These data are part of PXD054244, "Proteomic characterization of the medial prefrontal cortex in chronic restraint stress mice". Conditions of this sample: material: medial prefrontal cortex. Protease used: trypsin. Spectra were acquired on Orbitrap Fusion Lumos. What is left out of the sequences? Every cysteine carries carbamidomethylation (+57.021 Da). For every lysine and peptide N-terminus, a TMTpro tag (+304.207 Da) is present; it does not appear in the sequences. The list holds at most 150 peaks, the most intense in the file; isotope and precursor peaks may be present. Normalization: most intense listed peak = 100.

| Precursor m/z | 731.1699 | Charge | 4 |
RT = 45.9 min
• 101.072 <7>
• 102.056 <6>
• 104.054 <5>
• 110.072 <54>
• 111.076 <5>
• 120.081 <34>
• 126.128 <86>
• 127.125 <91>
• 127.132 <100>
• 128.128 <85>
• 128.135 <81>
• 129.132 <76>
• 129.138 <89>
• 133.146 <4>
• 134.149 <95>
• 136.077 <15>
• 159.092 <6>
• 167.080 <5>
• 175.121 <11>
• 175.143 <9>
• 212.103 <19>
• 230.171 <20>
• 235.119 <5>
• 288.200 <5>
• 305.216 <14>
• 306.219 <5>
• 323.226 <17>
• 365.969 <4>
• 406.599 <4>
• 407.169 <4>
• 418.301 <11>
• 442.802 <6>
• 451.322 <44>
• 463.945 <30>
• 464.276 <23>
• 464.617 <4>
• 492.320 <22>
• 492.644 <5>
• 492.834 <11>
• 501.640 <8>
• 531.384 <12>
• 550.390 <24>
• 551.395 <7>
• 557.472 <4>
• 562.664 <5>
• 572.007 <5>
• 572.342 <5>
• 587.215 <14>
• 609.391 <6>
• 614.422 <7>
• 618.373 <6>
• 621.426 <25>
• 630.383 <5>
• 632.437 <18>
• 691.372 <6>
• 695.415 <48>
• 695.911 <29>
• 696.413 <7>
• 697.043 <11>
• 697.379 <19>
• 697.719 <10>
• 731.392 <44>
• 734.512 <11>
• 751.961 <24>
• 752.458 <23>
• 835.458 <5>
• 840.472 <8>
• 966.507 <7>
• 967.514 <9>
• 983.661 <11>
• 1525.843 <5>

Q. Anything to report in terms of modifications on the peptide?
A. No, none.

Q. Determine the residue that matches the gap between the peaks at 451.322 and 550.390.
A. Measured gap 99.068 versus residue mass 99.068: a match to valine (V).

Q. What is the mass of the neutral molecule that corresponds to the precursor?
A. 2920.650 Da, found by subtracting 1.00728 from the m/z and multiplying the difference by 4.

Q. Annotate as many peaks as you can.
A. 451.322 [y1], 550.390 [y2], 621.426 [y3], 734.512 [y4], 442.802 [b2++], 983.661 [b3], 609.391 [b5++], 406.599 [b5+++], 695.415 [b7++], 463.945 [b7+++], 751.961 [b8++], 501.640 [b8+++], 572.007 [b10+++], 697.043 [b13+++], 212.103 [PN internal], 235.119 [PH internal], 407.169 [PHGD internal], 587.215 [PNMED internal], 102.056 [imm. E], 104.054 [imm. M], 110.072 [imm. H], 120.081 [imm. F], 305.216 [tag ion], 126.128 [reporter], 127.125 [reporter], 127.132 [reporter], 128.128 [reporter], 128.135 [reporter], 129.132 [reporter], 129.138 [reporter], 133.146 [reporter], 134.149 [reporter], 111.076 [imm. H iso1], 306.219 [tag ion iso1], 464.276 [b7+++ iso1], 551.395 [y2 iso1], 572.342 [b10+++ iso1], 695.911 [b7++ iso1], 696.413 [b7++ iso2], 697.379 [b13+++ iso1], 697.719 [b13+++ iso2], 752.458 [b8++ iso1]

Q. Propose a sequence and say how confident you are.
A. KFVPHGDIPNMEDVLAVK, probability 0.90

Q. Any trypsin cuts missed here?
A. 1 missed, following K1.